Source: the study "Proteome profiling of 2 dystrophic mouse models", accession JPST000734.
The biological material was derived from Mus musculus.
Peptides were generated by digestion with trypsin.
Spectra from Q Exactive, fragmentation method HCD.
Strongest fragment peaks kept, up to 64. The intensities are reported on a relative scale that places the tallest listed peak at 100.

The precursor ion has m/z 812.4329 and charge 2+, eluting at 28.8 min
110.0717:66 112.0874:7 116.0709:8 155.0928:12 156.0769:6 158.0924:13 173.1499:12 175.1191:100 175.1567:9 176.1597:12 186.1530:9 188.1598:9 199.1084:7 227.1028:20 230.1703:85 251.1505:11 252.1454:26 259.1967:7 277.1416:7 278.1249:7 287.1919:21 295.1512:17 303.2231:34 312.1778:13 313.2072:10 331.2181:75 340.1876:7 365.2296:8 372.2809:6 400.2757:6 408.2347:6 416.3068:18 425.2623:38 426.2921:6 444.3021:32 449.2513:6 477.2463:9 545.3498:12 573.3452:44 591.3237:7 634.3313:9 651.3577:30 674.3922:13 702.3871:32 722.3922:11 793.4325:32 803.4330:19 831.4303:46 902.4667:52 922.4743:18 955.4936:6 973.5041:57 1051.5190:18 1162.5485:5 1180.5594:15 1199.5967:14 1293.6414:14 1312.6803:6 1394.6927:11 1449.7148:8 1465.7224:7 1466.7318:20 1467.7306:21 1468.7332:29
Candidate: [+229.1629]-TIEEEAAPEIHR
Confidence: 0.99
Theoretical neutral mass: 1622.8467 Da; Mass error: +2.8 ppm; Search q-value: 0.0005; Protein match: Voltage-dependent L-type calcium channel subunit alpha-1S (Cacna1s, Q02789); Protein positions: 1561-1572; Observed mass: 1622.851 Da
Ions assigned: 110.0717 -> immonium H | 112.0874 -> immonium R-NH3 | 158.0924 -> y1-NH3 | 175.1191 -> y1 | 199.1084 -> internal PE-CO | 227.1028 -> internal PE | 230.1703 -> intact tag | 251.1505 -> internal IH | 295.1512 -> y2-NH3 | 303.2231 -> a1 | 312.1778 -> y2 | 331.2181 -> b1 | 340.1876 -> internal PEI | 408.2347 -> y3-NH3 | 416.3068 -> a2 | 425.2623 -> y3 | 426.2921 -> b2-H2O | 444.3021 -> b2 | 477.2463 -> internal PEIH | 545.3498 -> a3 | 573.3452 -> b3 | 634.3313 -> y5-NH3 | 651.3577 -> y5 | 674.3922 -> a4 | 702.3871 -> b4 | 722.3922 -> y6 | 793.4325 -> y7 | 803.4330 -> precursor-H2O^2 | 831.4303 -> b5 | 902.4667 -> b6 | 922.4743 -> y8 | 955.4936 -> b7-H2O | 973.5041 -> b7 | 1051.5190 -> y9 | 1162.5485 -> y10-H2O | 1180.5594 -> y10 | 1199.5967 -> b9 | 1293.6414 -> y11 | 1312.6803 -> b10